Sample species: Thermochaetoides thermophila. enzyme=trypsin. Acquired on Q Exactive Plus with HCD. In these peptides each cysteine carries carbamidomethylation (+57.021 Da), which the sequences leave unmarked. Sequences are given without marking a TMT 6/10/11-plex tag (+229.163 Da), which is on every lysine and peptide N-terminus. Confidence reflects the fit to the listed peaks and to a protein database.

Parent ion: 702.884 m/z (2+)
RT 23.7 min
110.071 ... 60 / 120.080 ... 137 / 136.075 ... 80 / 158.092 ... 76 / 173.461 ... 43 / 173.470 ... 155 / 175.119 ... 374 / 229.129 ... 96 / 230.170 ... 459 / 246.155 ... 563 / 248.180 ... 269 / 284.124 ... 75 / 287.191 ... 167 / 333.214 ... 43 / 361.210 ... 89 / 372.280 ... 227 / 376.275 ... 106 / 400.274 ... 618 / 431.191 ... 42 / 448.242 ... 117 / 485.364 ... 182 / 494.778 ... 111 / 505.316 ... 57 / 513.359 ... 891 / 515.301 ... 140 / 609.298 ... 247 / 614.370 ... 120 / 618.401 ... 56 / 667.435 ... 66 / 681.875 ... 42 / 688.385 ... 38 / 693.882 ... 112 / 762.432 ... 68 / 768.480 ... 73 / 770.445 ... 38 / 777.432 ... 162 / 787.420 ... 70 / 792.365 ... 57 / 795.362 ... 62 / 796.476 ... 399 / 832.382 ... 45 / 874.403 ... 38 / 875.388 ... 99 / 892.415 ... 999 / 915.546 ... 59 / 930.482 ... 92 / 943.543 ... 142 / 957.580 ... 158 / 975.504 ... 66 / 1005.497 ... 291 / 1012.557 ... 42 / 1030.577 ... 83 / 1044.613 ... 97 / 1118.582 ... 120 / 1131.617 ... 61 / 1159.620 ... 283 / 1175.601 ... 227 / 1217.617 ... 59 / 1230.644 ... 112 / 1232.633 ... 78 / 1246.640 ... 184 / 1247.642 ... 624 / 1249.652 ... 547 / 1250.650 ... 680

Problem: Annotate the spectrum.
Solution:
mz,ion
175.119,y1 +R
246.155,y2 +A
609.298,y5 +FSE
795.362,y7 +GE
892.415,y8 +P
1005.497,y9 +L
1118.582,y10 +L
287.191,b1 +G
400.274,b2 +L
513.359,b3 +L
667.435,b5 +PG
796.476,b6 +E
943.543,b7 +F
1030.577,b8 +S
1159.620,b9 +E
1230.644,b10 +A
158.092,y1-NH3
229.129,y2-NH3
874.403,y8-H2O
875.388,y8-NH3
1012.557,b8-H2O
372.280,a2
485.364,a3
768.480,a6
915.546,a7
1131.617,a9
693.882,parent-H2O^2
284.124,internal PGE
431.191,internal PGEF
120.080,imm F
230.170,intact tag

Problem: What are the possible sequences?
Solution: {"GLLPGEFSEAR": "99%"}
Looks chimeric with: MSPLEIEK, charge 2, m/z 702.91; its peaks: y1 376.275, b2 448.242, y2 505.316, y3 618.401, b5 787.420, y6 957.580, y7 1044.613